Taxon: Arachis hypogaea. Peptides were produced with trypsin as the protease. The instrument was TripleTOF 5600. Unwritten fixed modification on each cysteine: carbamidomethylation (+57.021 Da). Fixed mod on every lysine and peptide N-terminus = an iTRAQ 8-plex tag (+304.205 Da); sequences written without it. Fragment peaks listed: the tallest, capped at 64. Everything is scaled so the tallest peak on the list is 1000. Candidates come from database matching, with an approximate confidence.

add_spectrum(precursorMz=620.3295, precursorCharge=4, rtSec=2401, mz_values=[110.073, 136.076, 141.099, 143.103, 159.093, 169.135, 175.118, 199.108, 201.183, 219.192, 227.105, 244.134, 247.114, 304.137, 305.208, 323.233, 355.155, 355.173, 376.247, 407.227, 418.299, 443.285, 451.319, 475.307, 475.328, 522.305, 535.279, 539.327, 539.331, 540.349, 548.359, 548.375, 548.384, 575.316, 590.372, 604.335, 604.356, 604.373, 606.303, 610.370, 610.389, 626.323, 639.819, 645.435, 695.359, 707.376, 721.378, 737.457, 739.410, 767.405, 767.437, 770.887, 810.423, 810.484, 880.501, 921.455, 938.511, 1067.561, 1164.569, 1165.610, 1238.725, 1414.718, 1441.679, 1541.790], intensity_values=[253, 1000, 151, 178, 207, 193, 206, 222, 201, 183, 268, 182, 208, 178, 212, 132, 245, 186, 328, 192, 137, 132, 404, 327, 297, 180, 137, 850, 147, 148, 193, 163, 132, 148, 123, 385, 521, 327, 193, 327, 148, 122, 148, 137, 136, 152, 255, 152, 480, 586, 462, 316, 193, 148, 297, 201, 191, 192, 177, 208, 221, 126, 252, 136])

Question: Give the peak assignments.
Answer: 136.076 [immonium Y], 604.356 [b3+], 739.410 [y7+], 767.437 [b4+], 376.247 [b1+], 610.370 [y6+], 475.328 [b2+], 880.501 [b5+], 175.118 [y1+], 1067.561 [y10+], 938.511 [y9+], 522.305 [y5-NH3+], 539.331 [y5+]

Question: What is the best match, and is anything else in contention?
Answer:
* AVEYLYTGIPEQAEAPPVAR | high